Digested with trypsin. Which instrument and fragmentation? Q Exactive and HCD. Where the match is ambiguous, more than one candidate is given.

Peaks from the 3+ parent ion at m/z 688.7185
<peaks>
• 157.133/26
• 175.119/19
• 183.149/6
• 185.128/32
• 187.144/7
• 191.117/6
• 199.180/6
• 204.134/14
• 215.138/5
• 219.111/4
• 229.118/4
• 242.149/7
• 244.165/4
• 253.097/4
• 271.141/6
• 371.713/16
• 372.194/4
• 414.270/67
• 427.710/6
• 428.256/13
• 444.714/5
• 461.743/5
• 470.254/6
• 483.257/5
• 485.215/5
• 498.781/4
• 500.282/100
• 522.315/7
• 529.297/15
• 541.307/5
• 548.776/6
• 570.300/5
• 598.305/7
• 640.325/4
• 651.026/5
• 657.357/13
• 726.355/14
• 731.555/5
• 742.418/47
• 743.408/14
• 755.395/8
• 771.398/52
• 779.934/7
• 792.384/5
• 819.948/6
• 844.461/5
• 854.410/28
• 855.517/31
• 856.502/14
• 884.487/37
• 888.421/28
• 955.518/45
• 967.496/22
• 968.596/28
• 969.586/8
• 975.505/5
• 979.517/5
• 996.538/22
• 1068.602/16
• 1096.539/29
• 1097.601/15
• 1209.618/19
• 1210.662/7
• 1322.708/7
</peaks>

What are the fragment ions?
y1+ 175.119, a2+ 191.117, b2+ 219.111, internal-VE 229.118, internal-LQ 242.149, y5++ 371.713, b7++ 427.710, y6++ 428.256, y4-NH3+ 483.257, b4+ 485.215, y4+ 500.282, b9++ 548.776, a5+ 570.300, b5+ 598.305, b6+ 726.355, y5+ 742.418, b7+ 854.410, b8+ 967.496, y7+ 968.596, b9+ 1096.539, b10+ 1209.618, b11+ 1322.708

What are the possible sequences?
AFEHLQQLELIK[GG]PVER
ID confidence: strong, 90%

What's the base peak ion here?
The peak at m/z 500.282 belongs to y4+, i.e. the last 4 residues (PVER), charge 1+.